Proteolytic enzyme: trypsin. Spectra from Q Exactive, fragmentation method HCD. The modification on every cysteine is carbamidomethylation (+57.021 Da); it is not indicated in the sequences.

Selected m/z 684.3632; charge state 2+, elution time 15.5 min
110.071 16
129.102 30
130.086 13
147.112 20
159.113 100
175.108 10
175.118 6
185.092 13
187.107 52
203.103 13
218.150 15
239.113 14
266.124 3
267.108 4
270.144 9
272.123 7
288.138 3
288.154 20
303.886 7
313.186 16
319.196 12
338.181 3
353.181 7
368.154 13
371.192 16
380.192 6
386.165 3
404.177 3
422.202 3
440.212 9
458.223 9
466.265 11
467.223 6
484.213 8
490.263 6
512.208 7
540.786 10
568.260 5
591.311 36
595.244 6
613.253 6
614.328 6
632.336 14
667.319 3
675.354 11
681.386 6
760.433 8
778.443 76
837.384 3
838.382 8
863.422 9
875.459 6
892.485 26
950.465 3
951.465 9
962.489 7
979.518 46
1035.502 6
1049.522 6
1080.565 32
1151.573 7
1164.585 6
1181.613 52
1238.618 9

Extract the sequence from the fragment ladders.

In neutral form, the 2+ precursor at m/z 684.3632 has a mass of 1366.712 Da.

The y ions, taken from the C-terminus, build up from water plus a proton (19.018):
y1 147.112: +128.094 = K
y2 218.150: +71.038 = A
y3 319.196: +101.046 = T
y4 466.265: +147.069 = F
y6 681.386: +215.121 = possibly K + S (order not shown)
y7 778.443: +97.057 = P
y8 892.485: +114.042 = N
y9 979.518: +87.033 = S
y10 1080.565: +101.047 = T
y11 1181.613: +101.048 = T
From the last y ion to the whole peptide (MH+): 186.11 = possibly S + V (order not shown)

We read the b series from the N-terminus, starting from a proton (1.007):
b2 187.107: +186.100 = possibly S + V (order not shown)
b3 288.154: +101.047 = T
b? 1049.522: +761.368 = a gap, not read here
Delta (MH+ - H2O - last b): 300.19 = a gap, not read here

Together the steps give <186.100>TTSNP<215.121>FTAK, with each open stretch written as its mass.

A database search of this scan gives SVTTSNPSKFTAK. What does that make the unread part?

- SV: calculated 186.100, observed 186.100
- SK: calculated 215.127, observed 215.121
Total: 1366.709 Da calculated, 1366.712 Da from the precursor.

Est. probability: 99%
Fragment matches: 129.102 [y1-H2O], 130.086 [y1-NH3], 147.112 [y1], 159.113 [a2], 175.108 [internal-TT-CO], 185.092 [internal-PS], 187.107 [b2], 203.103 [internal-TT], 218.150 [y2], 270.144 [b3-H2O], 288.154 [b3], 313.186 [internal-PSK], 319.196 [y3], 371.192 [b4-H2O], 386.165 [internal-SNPS], 404.177 [internal-TTSN], 458.223 [b5-H2O], 466.265 [y4], 490.263 [y9++], 540.786 [y10++], 591.311 [y11++], 632.336 [y12-NH3++], 675.354 [precursor-H2O++], 681.386 [y6], 760.433 [y7-H2O], 778.443 [y7], 875.459 [y8-NH3], 892.485 [y8], 962.489 [y9-NH3], 979.518 [y9], 1049.522 [b10], 1080.565 [y10], 1164.585 [y11-NH3], 1181.613 [y11]